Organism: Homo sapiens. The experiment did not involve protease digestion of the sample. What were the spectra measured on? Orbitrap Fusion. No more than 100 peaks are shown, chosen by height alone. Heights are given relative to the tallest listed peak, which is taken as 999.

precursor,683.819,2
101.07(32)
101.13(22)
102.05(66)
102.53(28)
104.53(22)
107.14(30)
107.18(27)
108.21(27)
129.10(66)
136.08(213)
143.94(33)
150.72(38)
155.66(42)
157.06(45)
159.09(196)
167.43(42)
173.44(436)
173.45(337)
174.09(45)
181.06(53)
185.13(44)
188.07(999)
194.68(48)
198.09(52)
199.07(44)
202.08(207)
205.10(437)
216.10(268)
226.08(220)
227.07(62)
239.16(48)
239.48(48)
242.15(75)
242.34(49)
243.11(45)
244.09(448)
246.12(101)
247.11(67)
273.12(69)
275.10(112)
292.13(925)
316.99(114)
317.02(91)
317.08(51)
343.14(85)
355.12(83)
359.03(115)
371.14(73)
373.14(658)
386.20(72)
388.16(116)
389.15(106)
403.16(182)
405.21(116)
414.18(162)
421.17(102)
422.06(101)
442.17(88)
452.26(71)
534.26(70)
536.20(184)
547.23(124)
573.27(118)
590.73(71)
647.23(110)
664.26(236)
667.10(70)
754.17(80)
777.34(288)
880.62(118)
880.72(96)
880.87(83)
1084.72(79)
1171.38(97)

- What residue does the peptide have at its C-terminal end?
  W, that is, tryptophan.

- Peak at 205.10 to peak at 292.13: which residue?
  The spacing comes out at 87.03. That corresponds to serine (S), residue mass 87.03.

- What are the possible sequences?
    NEEYQILANSW, 99%

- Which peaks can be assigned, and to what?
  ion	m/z
Q immonium	101.07
E immonium	102.05
Y immonium	136.08
W immonium	159.09
int. NS-CO	174.09
int. LA	185.13
int. NS	202.08
y1	205.10
a2	216.10
b2-H2O	226.08
b2-NH3	227.07
int. QI	242.15
b2	244.09
int. ANS	273.12
y2	292.13
b3-H2O	355.12
b3	373.14
int. LANS	386.20
y3-H2O	388.16
y3-NH3	389.15
int. EYQ-H2O	403.16
int. YQI	405.21
int. EYQ	421.17
int. EYQI	534.26
b4	536.20
y5-NH3	573.27
b5-NH3	647.23
b5	664.26
b6	777.34

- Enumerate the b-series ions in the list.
  b2, b3, b4, b5 and b6.

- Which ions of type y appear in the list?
  y1 and y2.